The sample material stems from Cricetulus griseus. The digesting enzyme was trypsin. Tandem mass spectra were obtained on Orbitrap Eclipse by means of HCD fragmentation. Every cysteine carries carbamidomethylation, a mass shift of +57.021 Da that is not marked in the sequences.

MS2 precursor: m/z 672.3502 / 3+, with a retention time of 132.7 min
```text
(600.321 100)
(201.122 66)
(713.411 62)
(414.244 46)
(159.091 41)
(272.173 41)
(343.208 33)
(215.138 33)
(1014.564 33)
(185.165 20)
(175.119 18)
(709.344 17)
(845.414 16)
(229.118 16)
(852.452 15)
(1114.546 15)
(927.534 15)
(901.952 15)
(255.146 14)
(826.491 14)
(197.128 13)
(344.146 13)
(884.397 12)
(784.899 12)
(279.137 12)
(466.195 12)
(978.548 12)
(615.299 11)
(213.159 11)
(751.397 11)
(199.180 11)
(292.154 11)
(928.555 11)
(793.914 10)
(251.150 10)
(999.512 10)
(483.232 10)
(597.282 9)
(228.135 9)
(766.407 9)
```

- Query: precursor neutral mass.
  Computed: 2014.029 Da. Method: (m/z − 1.00728) × 3.

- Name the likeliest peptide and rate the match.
  ELDSGLAESVSTLIWAAPR, probability 99%

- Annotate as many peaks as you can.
    600.321 y5
  201.122 internal LD-CO
  713.411 y6
  414.244 y4
  159.091 imm(W)
  272.173 y2
  343.208 y3
  215.138 a2
  1014.564 y9
  175.119 y1
  229.118 internal LD
  927.534 y8
  255.146 y2-NH3
  826.491 y7
  884.397 b9-H2O
  615.299 b6
  292.154 y5-NH3 2+
  597.282 b6-H2O

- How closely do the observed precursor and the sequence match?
  Compared with the calculated m/z (672.3530), the error amounts to -4.1 ppm.